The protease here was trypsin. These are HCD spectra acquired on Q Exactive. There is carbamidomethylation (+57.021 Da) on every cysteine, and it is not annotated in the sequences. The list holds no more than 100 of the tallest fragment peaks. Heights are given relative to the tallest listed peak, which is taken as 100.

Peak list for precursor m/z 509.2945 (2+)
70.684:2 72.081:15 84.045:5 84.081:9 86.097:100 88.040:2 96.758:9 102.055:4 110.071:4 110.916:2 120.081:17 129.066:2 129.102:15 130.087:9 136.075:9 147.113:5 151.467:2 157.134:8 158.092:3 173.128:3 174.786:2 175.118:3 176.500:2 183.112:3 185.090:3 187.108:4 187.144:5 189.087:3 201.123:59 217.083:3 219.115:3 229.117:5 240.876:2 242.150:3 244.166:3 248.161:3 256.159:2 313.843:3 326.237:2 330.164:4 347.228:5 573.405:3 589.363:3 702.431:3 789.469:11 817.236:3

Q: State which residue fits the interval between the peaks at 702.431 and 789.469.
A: For a gap of 87.038, the match is serine (S), with residue mass 87.032.

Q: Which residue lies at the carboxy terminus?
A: That is lysine (K).

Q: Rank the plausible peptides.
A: {"DLSEILVTK": 0.99}

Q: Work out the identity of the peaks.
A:
imm. V	72.081
imm. E-H2O	84.045
imm. K-NH3	84.081
imm. L/I	86.097
a1	88.040
imm. E	102.055
y1-H2O	129.102
y1-NH3	130.087
y1	147.113
int(SE-CO)	189.087
a2	201.123
int(SE)	217.083
b2	229.117
y2	248.161
int(LSE)	330.164
y3	347.228
y6	702.431
y7	789.469

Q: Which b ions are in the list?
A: b2.